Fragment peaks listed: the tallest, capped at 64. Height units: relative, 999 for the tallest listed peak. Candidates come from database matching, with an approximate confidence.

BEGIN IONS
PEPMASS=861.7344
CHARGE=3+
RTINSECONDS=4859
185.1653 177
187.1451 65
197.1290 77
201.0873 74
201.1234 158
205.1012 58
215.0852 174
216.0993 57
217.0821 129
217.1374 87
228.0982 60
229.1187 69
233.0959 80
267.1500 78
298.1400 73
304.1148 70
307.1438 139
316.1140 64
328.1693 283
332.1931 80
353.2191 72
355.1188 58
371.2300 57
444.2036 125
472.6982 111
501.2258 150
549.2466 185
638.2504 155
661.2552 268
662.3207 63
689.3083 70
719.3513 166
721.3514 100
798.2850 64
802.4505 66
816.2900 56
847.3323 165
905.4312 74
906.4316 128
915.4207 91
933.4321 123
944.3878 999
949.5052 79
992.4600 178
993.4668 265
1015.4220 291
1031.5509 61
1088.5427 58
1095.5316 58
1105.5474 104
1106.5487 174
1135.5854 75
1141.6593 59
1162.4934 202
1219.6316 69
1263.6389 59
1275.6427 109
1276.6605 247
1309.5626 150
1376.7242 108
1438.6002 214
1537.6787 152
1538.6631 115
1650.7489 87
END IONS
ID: ISDTGSAGLMLVEFFAPWC[Carbamidomethyl]GHC[Carbamidomethyl]K (99%)
Precursor error: +2.2 ppm
Matched intensity: 50%
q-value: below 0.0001
From protein: Protein disulfide-isomerase A3 (PDIA3, P30101)
Protein positions: 39-61
Taxon: Homo sapiens
Precursor neutral mass: 2582.181 Da
Stretches of unproven order: I1-S2, D3-G8, L9-M10, C22-K23
Peak labels:
944.3878  y7
1015.4220  y8
661.2552  y5
1438.6002  y11
1162.4934  y9
847.3323  y6
201.1234  b2
638.2504  int PWC[Carbamidomethyl]GH
1537.6787  y12
501.2258  y4
1309.5626  y10
307.1438  y2
217.0821  int DT
444.2036  y3
933.4321  b10
472.6982  y7^2
915.4207  b10-H2O
1650.7489  y13
298.1400  b3-H2O
689.3083  b8
304.1148  int SDT
229.1187  int VE
798.2850  int PWC[Carbamidomethyl]GHC[Carbamidomethyl]
355.1188  int C[Carbamidomethyl]GH
216.0993  int GSA
Looks chimeric with: MTLVGIISWGLGC[Carbamidomethyl]GQK/2 at m/z 860.45, with b2 233.0959, y3 332.1931, y5 549.2466, y7 719.3513, y8 905.4312, y9 992.4600, y10 1105.5474

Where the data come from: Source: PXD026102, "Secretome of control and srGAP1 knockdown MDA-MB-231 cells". The analysed material came from Homo sapiens. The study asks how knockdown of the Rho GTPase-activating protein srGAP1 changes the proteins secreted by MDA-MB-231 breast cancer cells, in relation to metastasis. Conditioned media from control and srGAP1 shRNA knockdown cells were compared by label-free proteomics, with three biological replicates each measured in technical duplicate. Sample conditions: strain: MDA-MB-231; material: conditioned medium (secretome); health: breast cancer; time: 48 h conditioning. Proteolysis: trypsin. Source instrument: Q Exactive HF.